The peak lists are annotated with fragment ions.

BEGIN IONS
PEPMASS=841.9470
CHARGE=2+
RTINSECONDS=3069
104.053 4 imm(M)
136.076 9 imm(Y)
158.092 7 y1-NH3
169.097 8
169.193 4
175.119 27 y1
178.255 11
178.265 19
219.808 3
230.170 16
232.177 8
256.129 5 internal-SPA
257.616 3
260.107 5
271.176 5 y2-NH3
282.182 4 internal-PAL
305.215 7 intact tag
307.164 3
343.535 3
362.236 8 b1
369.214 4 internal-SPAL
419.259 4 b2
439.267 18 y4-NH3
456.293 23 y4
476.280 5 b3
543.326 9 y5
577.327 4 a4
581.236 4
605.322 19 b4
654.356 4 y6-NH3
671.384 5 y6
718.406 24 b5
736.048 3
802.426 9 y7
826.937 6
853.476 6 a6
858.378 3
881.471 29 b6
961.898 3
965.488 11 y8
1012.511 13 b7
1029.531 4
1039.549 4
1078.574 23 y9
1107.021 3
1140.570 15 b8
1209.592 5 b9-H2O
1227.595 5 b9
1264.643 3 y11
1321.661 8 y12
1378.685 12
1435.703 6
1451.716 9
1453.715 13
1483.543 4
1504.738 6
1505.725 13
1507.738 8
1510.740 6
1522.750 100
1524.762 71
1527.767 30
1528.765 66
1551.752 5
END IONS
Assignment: (tmtpro)-GGGELYMQSPALR (confidence 99%)
PTMs: a TMTpro tag on the N-terminus; Molecular formula: C67[13C]7H120N18[15N]2O22S; Theoretical neutral mass: 1681.8782 Da; Matched intensity: 41%; Cleavages seen: 10 of 12; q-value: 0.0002; From protein: Obscurin (Obscn, A2AAJ9); Residues the ladder does not order: P10-L12

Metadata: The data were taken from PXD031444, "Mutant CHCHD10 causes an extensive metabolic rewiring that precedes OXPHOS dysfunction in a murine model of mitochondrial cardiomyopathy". The sample analysed here came from Mus musculus. Experimental condition: material: heart. The protein sample was treated with trypsin for digestion. The measurements used Orbitrap Fusion Lumos as the mass spectrometer and HCD for fragmentation.